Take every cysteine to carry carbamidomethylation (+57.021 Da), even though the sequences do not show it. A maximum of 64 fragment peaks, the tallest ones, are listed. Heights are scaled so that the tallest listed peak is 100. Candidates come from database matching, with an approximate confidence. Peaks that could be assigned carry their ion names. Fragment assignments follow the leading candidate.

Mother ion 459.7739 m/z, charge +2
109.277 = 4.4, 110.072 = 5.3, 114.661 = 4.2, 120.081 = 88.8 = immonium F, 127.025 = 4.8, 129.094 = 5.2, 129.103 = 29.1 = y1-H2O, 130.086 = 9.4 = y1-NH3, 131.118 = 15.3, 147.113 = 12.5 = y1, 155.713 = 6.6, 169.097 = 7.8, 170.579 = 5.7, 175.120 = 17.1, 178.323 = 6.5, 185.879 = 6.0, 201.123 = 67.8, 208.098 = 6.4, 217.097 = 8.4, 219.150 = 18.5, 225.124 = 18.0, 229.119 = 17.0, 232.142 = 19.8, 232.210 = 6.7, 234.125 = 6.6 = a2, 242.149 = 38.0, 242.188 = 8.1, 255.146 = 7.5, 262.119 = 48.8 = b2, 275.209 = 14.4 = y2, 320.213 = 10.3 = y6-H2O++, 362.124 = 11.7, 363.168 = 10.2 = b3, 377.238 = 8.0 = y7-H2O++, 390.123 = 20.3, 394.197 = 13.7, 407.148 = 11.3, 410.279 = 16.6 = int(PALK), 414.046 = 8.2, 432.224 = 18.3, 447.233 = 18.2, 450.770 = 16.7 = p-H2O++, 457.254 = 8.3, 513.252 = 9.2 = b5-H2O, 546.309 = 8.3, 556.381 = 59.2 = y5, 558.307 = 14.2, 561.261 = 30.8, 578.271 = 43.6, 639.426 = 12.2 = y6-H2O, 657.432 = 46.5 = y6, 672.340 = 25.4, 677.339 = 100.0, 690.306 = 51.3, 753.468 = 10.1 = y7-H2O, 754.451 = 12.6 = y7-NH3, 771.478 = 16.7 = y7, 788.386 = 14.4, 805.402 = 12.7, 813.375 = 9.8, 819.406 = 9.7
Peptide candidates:
1. FNTPALKK | 99%
PTMs: none; Molecular formula: C43H71N11O11; Monoisotopic mass: 917.5335 Da; Matched intensity: 37%; Backbone bonds with an ion: 5 of 7; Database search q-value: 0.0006; Neutral mass: 917.533 Da

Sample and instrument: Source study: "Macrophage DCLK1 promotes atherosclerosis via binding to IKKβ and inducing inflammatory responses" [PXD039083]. Origin (species): Homo sapiens. Protease used: trypsin. Fragment spectra were generated by HCD and measured on Q Exactive Plus.